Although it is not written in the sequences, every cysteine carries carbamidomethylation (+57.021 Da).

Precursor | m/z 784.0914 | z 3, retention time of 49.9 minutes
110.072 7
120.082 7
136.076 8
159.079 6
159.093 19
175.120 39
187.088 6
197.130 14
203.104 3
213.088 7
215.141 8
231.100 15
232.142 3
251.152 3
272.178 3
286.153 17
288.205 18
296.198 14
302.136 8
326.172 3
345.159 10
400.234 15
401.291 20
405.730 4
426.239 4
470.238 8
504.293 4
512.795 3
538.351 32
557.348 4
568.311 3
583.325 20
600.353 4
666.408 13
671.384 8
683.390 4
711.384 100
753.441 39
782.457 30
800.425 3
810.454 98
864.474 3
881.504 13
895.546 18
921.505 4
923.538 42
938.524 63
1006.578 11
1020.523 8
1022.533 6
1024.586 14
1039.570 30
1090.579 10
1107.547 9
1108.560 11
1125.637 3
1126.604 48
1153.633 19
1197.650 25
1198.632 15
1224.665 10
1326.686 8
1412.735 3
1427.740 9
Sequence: (ac)-SRPSLQVITEASTGQSQHLIR
Confidence: 99%
Mods: acetylation on the N-terminus | Calculated monoisotopic mass: 2349.2401 Da | Backbone bonds with an ion: 18 of 20 | Protein: Follistatin-related protein 4 (FSTL4, Q6MZW2) | Residues: 567-587 | Measured neutral mass: 2349.252 Da | Order taken from the database: S1-R2, P3-S4
Assignments: 110.072 Imm-H; 159.079 int. AS; 175.120 y1; 197.130 int. IT-H2O; 203.104 int. TE-CO; 213.088 int. TE-H2O; 215.141 int. IT; 231.100 int. TE; 251.152 int. HL; 286.153 b2; 288.205 y2; 302.136 int. TEA; 401.291 y3; 405.730 b7²⁺; 426.239 int. PSLQ; 470.238 b4; 512.795 b9²⁺; 538.351 y4; 568.311 b10-H2O²⁺; 583.325 b5; 666.408 y5; 683.390 a6; 711.384 b6; 753.441 y6; 782.457 a7; 810.454 b7; 864.474 y7-NH3; 881.504 y7; 895.546 a8; 921.505 y8-NH3; 923.538 b8; 938.524 y8; 1006.578 b9-H2O; 1024.586 b9; 1039.570 y9; 1125.637 a10; 1126.604 y10; 1153.633 b10; 1197.650 y11; 1224.665 b11; 1326.686 y12; 1427.740 y13

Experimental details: The sample under study is from Homo sapiens. The peptides result from digestion with trypsin. Fragmentation | HCD.